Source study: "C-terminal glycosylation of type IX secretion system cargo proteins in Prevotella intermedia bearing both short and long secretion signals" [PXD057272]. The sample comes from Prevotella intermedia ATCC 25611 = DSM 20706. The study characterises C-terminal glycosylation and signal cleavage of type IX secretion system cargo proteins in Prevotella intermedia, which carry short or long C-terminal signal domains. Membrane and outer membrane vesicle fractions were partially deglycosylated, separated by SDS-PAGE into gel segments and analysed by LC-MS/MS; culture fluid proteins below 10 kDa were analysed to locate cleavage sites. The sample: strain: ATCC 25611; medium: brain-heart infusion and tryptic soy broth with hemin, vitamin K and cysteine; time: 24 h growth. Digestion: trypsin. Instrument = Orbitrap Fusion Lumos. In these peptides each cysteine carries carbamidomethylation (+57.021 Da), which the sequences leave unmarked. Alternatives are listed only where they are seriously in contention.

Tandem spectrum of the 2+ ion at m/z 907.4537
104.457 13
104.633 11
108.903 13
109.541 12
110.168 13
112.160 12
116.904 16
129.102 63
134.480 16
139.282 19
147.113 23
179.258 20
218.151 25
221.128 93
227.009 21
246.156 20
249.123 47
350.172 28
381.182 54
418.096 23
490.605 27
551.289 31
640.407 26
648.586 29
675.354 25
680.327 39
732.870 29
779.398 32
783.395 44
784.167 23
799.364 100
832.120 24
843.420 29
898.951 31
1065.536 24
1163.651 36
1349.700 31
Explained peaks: y1+ at 147.113; y2+ at 218.151; y3+ at 381.182; y5+ at 551.289; y6+ at 680.327; y7+ at 779.398; y10+ at 1163.651; y12+ at 1349.700; y12++ at 675.354; y13++ at 732.870; y14++ at 783.395; b2+ at 249.123; b3+ at 350.172; y1-H2O+ at 129.102; a2+ at 221.128; precursor-NH3++ at 898.951
Best match: TFTDADKQKVEGIM[+31.9898]AK, probability 90%
Mods: dioxidation on M14; Theoretical neutral mass: 1812.8928 Da; Intensity explained: 56%; Bond coverage: 10 of 15; Neutral mass: 1812.893 Da; Residues whose order the peaks leave open: T1-F2, A5-D6, K7-K9, G12-I13